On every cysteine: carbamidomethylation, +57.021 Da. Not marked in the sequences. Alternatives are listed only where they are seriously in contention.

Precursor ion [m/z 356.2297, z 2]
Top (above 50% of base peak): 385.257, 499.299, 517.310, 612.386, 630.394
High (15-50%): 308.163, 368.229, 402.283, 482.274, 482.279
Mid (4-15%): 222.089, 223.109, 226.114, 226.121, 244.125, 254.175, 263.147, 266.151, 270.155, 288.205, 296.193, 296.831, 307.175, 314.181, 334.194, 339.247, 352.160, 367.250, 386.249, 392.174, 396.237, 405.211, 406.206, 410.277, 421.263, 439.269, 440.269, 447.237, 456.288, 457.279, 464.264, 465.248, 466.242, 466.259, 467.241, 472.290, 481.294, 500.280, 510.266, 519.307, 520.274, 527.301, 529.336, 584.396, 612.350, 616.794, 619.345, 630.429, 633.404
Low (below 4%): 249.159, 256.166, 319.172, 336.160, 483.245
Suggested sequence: VAVIPGR
Chance of being right: 0.60
Peak assignments:
y6	612.386

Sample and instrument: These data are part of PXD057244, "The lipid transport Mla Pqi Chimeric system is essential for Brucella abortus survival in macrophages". In terms of species, the sample is from Brucella abortus. Recorded for this sample: material: cell lysate; extract: Strep-tag affinity pull-down of MpcA (MagStrep XT beads). Enzyme used for proteolysis: trypsin. Mass spectrometer: timsTOF Pro.